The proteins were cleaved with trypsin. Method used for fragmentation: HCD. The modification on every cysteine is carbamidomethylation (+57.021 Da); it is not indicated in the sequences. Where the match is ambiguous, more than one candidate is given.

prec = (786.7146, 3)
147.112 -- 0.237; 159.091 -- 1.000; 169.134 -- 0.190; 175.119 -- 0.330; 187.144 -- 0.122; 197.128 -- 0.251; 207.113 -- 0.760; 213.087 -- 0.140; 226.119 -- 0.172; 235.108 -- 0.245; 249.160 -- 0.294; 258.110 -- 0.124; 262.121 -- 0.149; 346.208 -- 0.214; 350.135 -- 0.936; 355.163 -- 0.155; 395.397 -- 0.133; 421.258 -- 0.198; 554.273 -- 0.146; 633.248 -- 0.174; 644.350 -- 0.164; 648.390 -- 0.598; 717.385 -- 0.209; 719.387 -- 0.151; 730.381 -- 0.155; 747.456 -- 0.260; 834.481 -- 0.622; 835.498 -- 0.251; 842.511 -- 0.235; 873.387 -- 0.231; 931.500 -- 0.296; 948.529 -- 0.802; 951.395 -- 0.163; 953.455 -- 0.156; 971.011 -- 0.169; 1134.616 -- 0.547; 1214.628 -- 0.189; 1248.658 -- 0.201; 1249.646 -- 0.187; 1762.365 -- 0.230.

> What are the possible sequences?
AYDAPVGAMSFNWNSVNIFVR 0.99

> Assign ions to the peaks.
175.119 (y1), 421.258 (y3), 648.390 (y5), 747.456 (y6), 834.481 (y7), 948.529 (y8), 1134.616 (y9), 1248.658 (y10), 235.108 (b2), 350.135 (b3), 931.500 (y8-17), 207.113 (a2), 169.134 (internal PV-28), 197.128 (internal PV), 262.121 (internal FN), 159.091 (immonium W)

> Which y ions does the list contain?
y1, y3, y5, y6, y7, y8, y9 and y10.

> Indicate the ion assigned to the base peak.
m/z 159.091 is labelled immonium W, which refers to the immonium ion of tryptophan.

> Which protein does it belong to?
D-alanyl-D-alanine carboxypeptidase (AZI86_03220, A0A150WNL3, Bdellovibrio bacteriovorus), residues 175 to 195 (other genes whose proteins hold it: 3).